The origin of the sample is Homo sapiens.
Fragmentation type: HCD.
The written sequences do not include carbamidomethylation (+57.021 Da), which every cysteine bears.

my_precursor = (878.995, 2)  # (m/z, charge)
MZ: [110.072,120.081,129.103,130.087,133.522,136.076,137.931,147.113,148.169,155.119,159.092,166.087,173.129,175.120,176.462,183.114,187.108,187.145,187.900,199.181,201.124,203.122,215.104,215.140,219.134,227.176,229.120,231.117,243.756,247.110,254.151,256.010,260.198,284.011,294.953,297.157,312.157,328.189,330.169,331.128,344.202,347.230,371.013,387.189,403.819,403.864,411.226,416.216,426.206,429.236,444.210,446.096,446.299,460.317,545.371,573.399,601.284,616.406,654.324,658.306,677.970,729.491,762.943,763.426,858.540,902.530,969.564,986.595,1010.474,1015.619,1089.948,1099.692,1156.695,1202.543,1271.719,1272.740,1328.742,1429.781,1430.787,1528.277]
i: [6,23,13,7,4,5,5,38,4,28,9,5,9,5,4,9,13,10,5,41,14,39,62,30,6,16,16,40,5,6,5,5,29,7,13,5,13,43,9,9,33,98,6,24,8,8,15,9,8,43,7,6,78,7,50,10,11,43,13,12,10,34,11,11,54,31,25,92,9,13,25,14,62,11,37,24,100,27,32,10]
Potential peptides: {"VDLTGDGLQELAVVSLK": 0.99}
Molecular formula: C77H133N19O27
Monoisotopic mass: 1755.9618 Da
Matched intensity: 69%
Backbone bonds with an ion: 15 of 16
Protein: KICSTOR complex protein kaptin (KPTN, Q9Y664)
Residues: 372-388
Residues whose order the peaks leave open: V1-D2
Labelled peaks:
  129.10 y1-H2O
  130.09 y1-NH3
  147.11 y1
  173.13 internal SL-CO
  183.11 internal SL-H2O
  187.11 a2
  187.15 internal LT-CO
  201.12 internal SL
  215.10 b2
  215.14 internal LT
  229.12 internal DL
  260.20 y2
  312.16 internal DLT-H2O
  328.19 b3
  330.17 internal DLT
  331.13 internal TGDG
  347.23 y3
  387.19 internal DLTG
  411.23 b4-H2O
  429.24 b4
  446.30 y4
  545.37 y5
  601.28 b6
  616.41 y6
  658.31 b7
  729.49 y7
  762.94 y15-H2O 2+
  763.43 y15-NH3 2+
  858.54 y8
  969.56 y9-NH3
  986.60 y9
  1010.47 b10-H2O
  1099.69 y10
  1156.70 y11
  1271.72 y12
  1328.74 y13
  1429.78 y14
  1430.79 y14 M+1